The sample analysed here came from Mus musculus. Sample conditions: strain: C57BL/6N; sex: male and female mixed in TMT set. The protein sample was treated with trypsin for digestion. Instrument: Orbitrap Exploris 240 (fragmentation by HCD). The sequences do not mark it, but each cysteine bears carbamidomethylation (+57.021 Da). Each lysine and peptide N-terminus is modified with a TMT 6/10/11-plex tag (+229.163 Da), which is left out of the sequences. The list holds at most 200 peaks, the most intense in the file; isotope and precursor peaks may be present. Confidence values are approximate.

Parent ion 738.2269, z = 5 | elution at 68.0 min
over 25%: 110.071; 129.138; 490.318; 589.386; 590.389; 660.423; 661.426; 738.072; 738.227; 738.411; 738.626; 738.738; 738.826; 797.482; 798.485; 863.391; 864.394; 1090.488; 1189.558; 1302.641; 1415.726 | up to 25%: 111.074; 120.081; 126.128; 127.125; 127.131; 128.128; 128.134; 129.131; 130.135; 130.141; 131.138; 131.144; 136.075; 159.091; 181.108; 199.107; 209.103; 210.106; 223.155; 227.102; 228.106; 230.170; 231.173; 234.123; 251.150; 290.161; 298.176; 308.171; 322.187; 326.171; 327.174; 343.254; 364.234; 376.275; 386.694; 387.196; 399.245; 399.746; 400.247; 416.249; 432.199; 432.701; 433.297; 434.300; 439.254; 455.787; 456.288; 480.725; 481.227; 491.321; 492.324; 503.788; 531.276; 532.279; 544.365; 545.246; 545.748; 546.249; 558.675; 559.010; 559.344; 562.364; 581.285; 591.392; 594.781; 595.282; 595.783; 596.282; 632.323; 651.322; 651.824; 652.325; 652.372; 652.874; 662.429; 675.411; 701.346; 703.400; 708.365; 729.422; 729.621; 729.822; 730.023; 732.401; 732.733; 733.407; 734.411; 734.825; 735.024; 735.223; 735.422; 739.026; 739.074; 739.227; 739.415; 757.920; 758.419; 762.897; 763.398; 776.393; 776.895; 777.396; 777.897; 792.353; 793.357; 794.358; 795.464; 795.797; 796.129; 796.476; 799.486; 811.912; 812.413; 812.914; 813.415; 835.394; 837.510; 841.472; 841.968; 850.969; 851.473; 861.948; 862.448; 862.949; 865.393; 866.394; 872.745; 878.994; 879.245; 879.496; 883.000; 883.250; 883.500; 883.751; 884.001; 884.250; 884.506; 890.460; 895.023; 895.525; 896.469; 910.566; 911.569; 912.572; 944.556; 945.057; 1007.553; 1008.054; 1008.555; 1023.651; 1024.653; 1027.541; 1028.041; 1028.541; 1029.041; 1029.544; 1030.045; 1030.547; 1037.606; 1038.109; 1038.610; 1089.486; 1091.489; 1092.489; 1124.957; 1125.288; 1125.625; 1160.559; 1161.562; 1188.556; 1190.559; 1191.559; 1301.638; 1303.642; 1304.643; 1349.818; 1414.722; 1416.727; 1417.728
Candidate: LTGMAFRVPTPNVSVVDLTCRLEKPAK
Reliability: 90%
Also possible: none in contention
Modifications: only the fixed ones
Chemical formula: C156[13C]12H283N40[15N]3O44S2
Bond coverage: 12 of 26
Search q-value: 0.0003
Residues whose order the peaks leave open: T2-A5, F6-R7, V8-T10, P11-N12, L18-K24, P25-A26
Peak assignments:
y(1): 376.28
y(3): 544.37
y(10)^2+: 837.51
y(10)^3+: 558.68
y(11)^2+: 895.02
y(12)^2+: 944.56
y(14)^2+: 1037.61
y(17)^3+: 795.46
b(1): 343.25
b(5): 703.40
b(7)^2+: 503.79
b(10)^2+: 652.37
b(12)^2+: 757.92
b(14)^2+: 850.97
b(17)^2+: 1007.55
b(14)-H2O^2+: 841.97
p-NH3^5+: 734.83
p^5+: 738.23
imm(F): 120.08
whole tag: 230.17
tag reporter: 126.13
tag reporter: 127.13
tag reporter: 127.13
tag reporter: 128.13
tag reporter: 128.13
tag reporter: 129.13
tag reporter: 129.14
tag reporter: 130.14
tag reporter: 130.14
tag reporter: 131.14
tag reporter: 131.14
whole tag isotope: 231.17
y(10)^3+ isotope: 559.01
y(10)^3+ 2nd isotope: 559.34
b(10)^2+ isotope: 652.87
p-NH3^5+ isotope: 735.02
p-NH3^5+ 2nd isotope: 735.22
p-NH3^5+ 3rd isotope: 735.42
b(12)^2+ isotope: 758.42
y(17)^3+ isotope: 795.80
y(17)^3+ 2nd isotope: 796.13
b(14)^2+ isotope: 851.47
y(11)^2+ isotope: 895.53
y(12)^2+ isotope: 945.06
b(17)^2+ isotope: 1008.05
b(17)^2+ 2nd isotope: 1008.56
y(14)^2+ isotope: 1038.11
y(14)^2+ 2nd isotope: 1038.61
Likely co-fragmented peptide: WDTCAPEVILHAVGGK (3+, m/z 737.74): y(2) 433.30, y(3) 490.32, b(2) 531.28, y(4) 589.39, b(3) 632.32, y(5) 660.42, b(4) 792.35, y(6) 797.48, b(5) 863.39, y(7) 910.57, y(8) 1023.65, b(7) 1089.49, b(8) 1188.56, b(9) 1301.64, b(10) 1414.72